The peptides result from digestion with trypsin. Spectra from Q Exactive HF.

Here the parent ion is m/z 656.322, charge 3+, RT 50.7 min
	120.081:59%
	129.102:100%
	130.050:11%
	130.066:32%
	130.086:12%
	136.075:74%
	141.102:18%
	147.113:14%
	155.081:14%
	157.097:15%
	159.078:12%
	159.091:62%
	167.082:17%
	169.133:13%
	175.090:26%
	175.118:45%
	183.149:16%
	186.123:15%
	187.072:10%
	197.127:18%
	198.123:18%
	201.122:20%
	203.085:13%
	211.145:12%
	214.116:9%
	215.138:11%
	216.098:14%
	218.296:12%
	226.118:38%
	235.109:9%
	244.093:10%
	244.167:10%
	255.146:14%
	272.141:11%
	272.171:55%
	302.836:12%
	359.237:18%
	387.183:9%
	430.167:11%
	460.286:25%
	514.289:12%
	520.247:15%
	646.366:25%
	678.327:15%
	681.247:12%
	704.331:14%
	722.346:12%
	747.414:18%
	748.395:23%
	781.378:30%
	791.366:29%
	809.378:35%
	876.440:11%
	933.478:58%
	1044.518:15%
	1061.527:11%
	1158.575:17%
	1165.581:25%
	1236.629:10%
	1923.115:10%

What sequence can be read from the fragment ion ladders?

The precursor, m/z 656.322 with charge state 3+, has neutral mass 1965.944 Da.

y series (read from the C-terminus; start 19.018, water plus a proton):
y1 175.118: +156.100 = R
y3 359.237: +184.119 = a gap that may be A + L/I (this step gives no order)
y4 460.286: +101.049 = T
y5 646.366: +186.080 = W
y6 747.414: +101.048 = T
y7 876.440: +129.026 = E
y8 933.478: +57.038 = G
y9 1061.527: +128.049 = Q
y10 1158.575: +97.048 = P
Last y ion to whole peptide (MH+): 808.38 = a gap, left open

Reading the b ions from the N-terminus, with a proton (1.007) as the start:
b? 520.247: +519.240 = a gap, left open
b? 722.346: +202.099 = a gap consistent with T + T
b? 809.378: +87.032 = S

What the steps support is [519.240][202.099]SPQGETWT[184.119]R; they leave the rest open.

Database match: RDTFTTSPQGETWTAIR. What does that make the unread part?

The gap of 519.240 is RDTF, calculated 519.244.
The gap of 202.099 is TT, calculated 202.095.
The gap of 184.119 is AI, calculated 184.121.
Whole peptide: calculated 1965.954 Da, measured 1965.944.

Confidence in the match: 90%
Peaks accounted for:
mz,ion
175.118,y1
359.237,y3
460.286,y4
646.366,y5
747.414,y6
876.440,y7
933.478,y8
1061.527,y9
1158.575,y10
520.247,b4
722.346,b6
809.378,b7
1044.518,y9-NH3
704.331,b6-H2O
791.366,b7-H2O
781.378,a7
387.183,internal-TTSP
120.081,imm F
159.091,imm W